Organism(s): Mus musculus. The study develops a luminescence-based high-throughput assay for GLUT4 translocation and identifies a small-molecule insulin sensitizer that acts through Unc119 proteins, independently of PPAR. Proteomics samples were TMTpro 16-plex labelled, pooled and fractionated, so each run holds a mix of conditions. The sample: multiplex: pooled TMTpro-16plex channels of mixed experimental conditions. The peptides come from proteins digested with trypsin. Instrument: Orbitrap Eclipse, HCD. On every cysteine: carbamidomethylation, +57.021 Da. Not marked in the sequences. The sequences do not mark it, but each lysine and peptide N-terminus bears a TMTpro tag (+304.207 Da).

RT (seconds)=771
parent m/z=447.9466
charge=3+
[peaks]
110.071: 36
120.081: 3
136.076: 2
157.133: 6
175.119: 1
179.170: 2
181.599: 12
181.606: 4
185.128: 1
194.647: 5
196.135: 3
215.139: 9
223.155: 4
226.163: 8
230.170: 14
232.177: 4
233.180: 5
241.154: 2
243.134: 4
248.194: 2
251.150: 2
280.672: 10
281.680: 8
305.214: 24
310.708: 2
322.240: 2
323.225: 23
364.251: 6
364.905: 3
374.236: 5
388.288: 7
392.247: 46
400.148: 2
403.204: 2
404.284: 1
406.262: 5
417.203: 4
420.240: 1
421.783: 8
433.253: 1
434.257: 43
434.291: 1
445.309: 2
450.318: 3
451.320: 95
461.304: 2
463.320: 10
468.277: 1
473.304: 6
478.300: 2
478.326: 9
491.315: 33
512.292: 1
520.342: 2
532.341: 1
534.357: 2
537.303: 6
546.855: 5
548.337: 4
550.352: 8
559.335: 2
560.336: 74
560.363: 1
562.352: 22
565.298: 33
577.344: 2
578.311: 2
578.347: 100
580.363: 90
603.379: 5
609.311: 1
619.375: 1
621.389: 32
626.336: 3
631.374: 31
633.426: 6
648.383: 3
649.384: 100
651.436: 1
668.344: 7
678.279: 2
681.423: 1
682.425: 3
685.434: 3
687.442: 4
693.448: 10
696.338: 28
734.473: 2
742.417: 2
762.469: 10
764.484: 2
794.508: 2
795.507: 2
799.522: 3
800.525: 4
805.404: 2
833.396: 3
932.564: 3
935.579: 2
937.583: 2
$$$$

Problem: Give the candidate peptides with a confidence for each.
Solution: SVSALEK, secure

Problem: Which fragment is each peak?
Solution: 157.133 [int(AL-CO)] | 185.128 [int(AL)] | 215.139 [int(LE-CO)] | 226.163 [y1 2+] | 243.134 [int(LE)] | 281.680 [y2-H2O 2+] | 305.214 [intact tag] | 364.251 [a1] | 374.236 [y4-NH3 2+] | 392.247 [b1] | 434.291 [y1-NH3] | 451.320 [y1] | 463.320 [a2] | 473.304 [b2-H2O] | 491.315 [b2] | 550.352 [a3] | 560.336 [b3-H2O] | 562.352 [y2-H2O] | 578.347 [b3] | 580.363 [y2] | 621.389 [a4] | 631.374 [b4-H2O] | 649.384 [b4] | 693.448 [y3] | 734.473 [a5] | 762.469 [b5] | 764.484 [y4]